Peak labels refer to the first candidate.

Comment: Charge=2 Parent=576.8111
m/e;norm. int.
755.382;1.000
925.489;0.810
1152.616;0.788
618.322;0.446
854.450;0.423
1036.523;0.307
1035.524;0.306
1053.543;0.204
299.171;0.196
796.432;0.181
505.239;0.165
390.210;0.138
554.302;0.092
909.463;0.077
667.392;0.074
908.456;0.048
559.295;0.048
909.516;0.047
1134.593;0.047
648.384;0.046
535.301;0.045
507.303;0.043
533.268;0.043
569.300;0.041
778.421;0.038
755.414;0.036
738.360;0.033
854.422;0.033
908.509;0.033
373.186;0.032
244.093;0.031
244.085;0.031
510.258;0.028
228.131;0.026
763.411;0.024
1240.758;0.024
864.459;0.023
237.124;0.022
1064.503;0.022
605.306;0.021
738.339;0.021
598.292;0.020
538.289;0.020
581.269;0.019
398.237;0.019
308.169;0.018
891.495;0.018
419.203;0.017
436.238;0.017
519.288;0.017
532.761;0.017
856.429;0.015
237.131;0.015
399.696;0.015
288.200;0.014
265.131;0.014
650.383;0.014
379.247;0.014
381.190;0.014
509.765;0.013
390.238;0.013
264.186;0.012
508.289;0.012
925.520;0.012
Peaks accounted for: b2 = 228.131, b3 = 299.171, y3-NH3 = 373.186, y3 = 390.210, b4 = 398.237, y4 = 505.239, a5 = 507.303, b5 = 535.301, y5 = 618.322, b6 = 648.384, y6-NH3 = 738.360, y6 = 755.382, b7 = 763.411, y7 = 854.450, y8-NH3 = 908.456, y8 = 925.489, y9-H2O = 1035.524, y9-NH3 = 1036.523, y9 = 1053.543, parent = 1152.616
Best candidate: VQAVHIDNTR 0.99
Matched intensity: 79%
Backbone bonds with an ion: 7 of 9
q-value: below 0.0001
Neutral mass: 1151.608 Da
Order taken from the database: N8-R10

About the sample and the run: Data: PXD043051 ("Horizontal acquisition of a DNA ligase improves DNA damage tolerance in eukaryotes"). The sample was obtained from Adineta vaga. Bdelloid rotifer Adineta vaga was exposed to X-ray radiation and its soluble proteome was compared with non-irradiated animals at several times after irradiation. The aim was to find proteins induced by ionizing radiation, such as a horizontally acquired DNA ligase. Experimental condition: material: whole animal soluble protein extract. The digest was prepared with trypsin. Run on timsTOF Pro.